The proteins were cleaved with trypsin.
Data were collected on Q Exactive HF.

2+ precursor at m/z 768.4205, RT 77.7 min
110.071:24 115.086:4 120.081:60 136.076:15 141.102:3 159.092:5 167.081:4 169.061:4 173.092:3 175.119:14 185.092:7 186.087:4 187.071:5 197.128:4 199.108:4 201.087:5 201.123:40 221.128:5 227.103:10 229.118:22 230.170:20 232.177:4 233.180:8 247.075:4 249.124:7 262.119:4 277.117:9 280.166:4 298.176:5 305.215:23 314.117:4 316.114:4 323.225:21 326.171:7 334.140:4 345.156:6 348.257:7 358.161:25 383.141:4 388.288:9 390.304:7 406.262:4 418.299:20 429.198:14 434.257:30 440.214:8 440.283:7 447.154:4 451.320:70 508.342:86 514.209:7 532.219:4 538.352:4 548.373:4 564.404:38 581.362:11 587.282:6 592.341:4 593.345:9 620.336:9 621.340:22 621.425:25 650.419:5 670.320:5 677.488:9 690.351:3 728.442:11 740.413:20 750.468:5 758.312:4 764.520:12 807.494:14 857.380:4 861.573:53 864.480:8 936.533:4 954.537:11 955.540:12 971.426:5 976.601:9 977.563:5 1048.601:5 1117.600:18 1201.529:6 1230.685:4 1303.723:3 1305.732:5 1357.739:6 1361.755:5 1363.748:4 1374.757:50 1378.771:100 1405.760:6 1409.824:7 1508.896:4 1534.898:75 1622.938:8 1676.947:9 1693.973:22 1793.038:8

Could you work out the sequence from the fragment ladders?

Since the precursor at m/z 768.4205 has charge 2+, its neutral mass is 1534.826 Da.

The y ions, taken from the C-terminus, build up from water plus a proton (19.018):
y1 451.320: +432.302 = K(+304.21)
y2 564.404: +113.084 = L/I
y3 677.488: +113.084 = L/I
y4 764.520: +87.032 = S
y5 861.573: +97.053 = P
y6 976.601: +115.028 = D
From the final y ion to the full peptide (MH+): 559.23 = a gap, left open

The b-ion series, read from the N-terminus, with a start of 1.007 (one proton):
b2 229.118: +228.111 = maybe D + L/I, or E + V, or M + P; order not shown
b3 358.161: +129.043 = E
b4 429.198: +71.037 = A

Joining the ladders at b 429.198 and y 976.601: 131.04 = M

So far the sequence reads [gap 228.111]EAMDPSLLK[+304.2071], with masses in place of the unread parts. Read L as L or I.

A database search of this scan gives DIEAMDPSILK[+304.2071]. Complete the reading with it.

The gap of 228.111 is DI, calculated 228.111.
Calculated mass 1534.824 Da; observed 1534.826 Da.

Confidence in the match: 99%
Peak labels: 201.123: a2, 229.118: b2, 280.166: int PSI-H2O, 298.176: int PSI, 305.215: intact tag, 358.161: b3, 429.198: b4, 447.154: int EAMD, 451.320: y1, 564.404: y2, 677.488: y3, 764.520: y4, 861.573: y5, 976.601: y6